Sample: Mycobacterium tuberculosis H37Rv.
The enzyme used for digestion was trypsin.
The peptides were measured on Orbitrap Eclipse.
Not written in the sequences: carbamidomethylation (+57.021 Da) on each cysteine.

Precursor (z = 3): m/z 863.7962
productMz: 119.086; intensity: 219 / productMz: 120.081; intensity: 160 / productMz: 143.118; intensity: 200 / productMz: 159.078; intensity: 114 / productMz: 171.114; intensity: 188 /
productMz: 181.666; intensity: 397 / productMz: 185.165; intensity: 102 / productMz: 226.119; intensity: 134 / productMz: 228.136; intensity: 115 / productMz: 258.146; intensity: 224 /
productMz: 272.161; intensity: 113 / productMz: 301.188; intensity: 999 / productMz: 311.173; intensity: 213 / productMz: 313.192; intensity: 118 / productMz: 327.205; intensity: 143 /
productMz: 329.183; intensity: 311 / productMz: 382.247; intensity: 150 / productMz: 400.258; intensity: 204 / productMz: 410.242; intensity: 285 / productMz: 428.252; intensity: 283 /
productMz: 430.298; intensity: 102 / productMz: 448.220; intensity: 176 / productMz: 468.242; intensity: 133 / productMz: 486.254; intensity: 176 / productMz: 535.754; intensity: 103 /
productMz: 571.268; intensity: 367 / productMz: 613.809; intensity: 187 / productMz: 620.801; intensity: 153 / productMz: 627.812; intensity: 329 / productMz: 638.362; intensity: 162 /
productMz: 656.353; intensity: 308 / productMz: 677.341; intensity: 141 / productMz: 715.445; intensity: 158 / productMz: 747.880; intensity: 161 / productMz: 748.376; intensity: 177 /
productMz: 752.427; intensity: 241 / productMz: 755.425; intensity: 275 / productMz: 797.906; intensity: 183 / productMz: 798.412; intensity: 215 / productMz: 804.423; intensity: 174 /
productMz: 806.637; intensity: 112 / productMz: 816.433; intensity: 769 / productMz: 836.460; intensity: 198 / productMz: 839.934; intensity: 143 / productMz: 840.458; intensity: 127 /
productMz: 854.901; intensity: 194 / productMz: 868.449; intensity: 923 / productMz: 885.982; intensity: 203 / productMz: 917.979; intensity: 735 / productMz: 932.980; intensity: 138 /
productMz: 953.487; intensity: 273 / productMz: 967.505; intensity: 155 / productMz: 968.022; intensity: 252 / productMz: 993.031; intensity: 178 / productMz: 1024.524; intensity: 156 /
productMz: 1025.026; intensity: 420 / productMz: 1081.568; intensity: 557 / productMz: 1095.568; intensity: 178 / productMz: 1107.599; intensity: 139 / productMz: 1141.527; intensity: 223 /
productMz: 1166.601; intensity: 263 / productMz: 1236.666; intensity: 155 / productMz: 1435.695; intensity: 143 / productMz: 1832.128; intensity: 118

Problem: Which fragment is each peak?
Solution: a2 (143.12) | internal TG (159.08) | b2 (171.11) | internal VGA (228.14) | internal TGV (258.15) | b3 (272.16) | y3 (301.19) | b4-H2O (311.17) | internal VVGA (327.21) | b4 (329.18) | a5 (400.26) | b5-H2O (410.24) | b5 (428.25) | y4 (448.22) | y9-H2O^2 (468.24) | b7-H2O (638.36) | b7 (656.35) | y15^2 (747.88) | y15^2 isotope (748.38) | y8-CH4SO (752.43) | b8 (755.43) | y8-H2O (798.41) | y16^2 (804.42) | y8 (816.43) | y17^2 (839.93) | y18^2 (868.45) | y19-CH4SO^2 (885.98) | y19^2 (917.98) | y9 (953.49) | y20^2 (967.51) | y21-CH4SO^2 (993.03) | y10 (1024.52) | y21^2 (1025.03) | y22^2 (1081.57) | y11 (1095.57) | y12 (1166.60) | y26-H2O^2 (1236.67)

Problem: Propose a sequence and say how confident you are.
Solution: VATGVLDVVGALAEQAAAHPSAIM(ox)PGK, probability 0.99

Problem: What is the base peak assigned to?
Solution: That peak, m/z 301.188, is y3: the last 3 residues (PGK), charge 1+.

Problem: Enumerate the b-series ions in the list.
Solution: b2, b3, b4, b5, b7 and b8.

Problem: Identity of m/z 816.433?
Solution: m/z 816.433: y8, the last 8 residues (PSAIMPGK), charge 1+.